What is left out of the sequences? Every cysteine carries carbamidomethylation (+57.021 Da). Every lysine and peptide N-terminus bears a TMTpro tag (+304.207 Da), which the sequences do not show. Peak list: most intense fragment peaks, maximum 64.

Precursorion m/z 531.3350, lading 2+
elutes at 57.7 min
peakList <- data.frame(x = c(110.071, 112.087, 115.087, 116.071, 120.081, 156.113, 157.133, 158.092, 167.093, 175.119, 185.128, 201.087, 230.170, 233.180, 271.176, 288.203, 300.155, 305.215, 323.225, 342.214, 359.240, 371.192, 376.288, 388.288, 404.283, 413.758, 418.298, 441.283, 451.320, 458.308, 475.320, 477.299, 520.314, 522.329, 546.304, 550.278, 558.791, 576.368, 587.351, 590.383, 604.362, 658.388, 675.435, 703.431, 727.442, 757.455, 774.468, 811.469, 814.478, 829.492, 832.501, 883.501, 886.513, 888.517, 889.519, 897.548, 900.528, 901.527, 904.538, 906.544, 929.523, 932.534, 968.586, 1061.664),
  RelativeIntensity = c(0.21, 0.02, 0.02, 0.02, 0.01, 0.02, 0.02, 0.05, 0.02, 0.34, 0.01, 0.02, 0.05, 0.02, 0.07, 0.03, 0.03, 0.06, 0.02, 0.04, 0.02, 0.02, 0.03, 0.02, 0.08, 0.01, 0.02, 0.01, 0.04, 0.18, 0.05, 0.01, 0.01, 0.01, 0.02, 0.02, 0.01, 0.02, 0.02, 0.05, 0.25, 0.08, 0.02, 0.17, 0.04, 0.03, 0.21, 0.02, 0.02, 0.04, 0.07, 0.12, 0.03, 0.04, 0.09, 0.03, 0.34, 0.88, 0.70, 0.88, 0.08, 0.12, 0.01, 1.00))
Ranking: {"VAEVALR": 0.80, "VAEVAIR": 0.20}
I/L variants: identical fragment masses.
Ion assignments (best match):
ion	m/z
y1	175.119
y2	288.203
y3	359.240
y4	458.308
y5	587.351
y6	658.388
b1	404.283
b2	475.320
b3	604.362
b4	703.431
b5	774.468
y1-NH3	158.092
y2-NH3	271.176
y3-NH3	342.214
y4-NH3	441.283
a1	376.288
a3	576.368
a4	675.435
prec-H2O(2+)	522.329
prec	1061.664
internal AEV	300.155
internal AEVA	371.192
imm R-NH3	112.087
whole tag	305.215

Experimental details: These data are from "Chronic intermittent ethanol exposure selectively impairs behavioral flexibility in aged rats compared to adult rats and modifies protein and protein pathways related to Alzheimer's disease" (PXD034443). The biological material was derived from Rattus norvegicus. Conditions of this sample: material: hippocampus; time: young adult (8 weeks old at start); tmt mix: ethanol gavage and water gavage rats; fraction: 1. Enzyme: trypsin. Instrument | Q Exactive HF.